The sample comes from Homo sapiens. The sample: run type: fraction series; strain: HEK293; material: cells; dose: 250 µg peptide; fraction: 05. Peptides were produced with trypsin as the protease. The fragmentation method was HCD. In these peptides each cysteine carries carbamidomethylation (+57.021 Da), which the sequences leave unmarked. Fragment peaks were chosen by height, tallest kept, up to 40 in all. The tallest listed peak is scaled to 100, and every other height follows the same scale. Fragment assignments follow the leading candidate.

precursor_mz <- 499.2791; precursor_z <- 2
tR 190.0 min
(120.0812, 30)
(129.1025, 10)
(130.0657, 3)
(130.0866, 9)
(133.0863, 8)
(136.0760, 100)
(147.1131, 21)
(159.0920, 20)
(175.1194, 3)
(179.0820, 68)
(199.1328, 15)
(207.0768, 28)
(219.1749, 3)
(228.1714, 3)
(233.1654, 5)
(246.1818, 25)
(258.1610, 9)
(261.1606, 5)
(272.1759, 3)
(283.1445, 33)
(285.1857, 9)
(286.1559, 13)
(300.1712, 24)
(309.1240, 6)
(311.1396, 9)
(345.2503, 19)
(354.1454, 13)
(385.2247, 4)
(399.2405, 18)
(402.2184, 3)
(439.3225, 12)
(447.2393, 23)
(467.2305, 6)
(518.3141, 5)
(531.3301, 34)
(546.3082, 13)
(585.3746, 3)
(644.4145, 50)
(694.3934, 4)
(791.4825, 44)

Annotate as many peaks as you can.
immonium F = 120.08, y1-H2O = 129.10, y1-NH3 = 130.09, immonium Y = 136.08, y1 = 147.11, immonium W = 159.09, a1 = 179.08, b1 = 207.08, y2-H2O = 228.17, FL-CO internal = 233.17, y2 = 246.18, WV-CO internal = 258.16, FL internal = 261.16, LW-CO internal = 272.18, WV internal = 286.16, LW internal = 300.17, y3 = 345.25, b2 = 354.15, WVV internal = 385.22, LWV internal = 399.24, FLW internal = 447.24, b3 = 467.23, y4 = 531.33, FLWV internal = 546.31, y5 = 644.41, y6 = 791.48

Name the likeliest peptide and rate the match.
[+43.0058]-YFLWVVK
How sure: almost certain, 99%

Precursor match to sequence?
By calculation the m/z is 499.2789, which means an error of +0.4 ppm.

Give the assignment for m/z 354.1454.
The ion b2 accounts for m/z 354.1454: the first 2 residues (YF), charge 1+.

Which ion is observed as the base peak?
What appears at m/z 136.0760 is immonium Y, namely the immonium ion of tyrosine.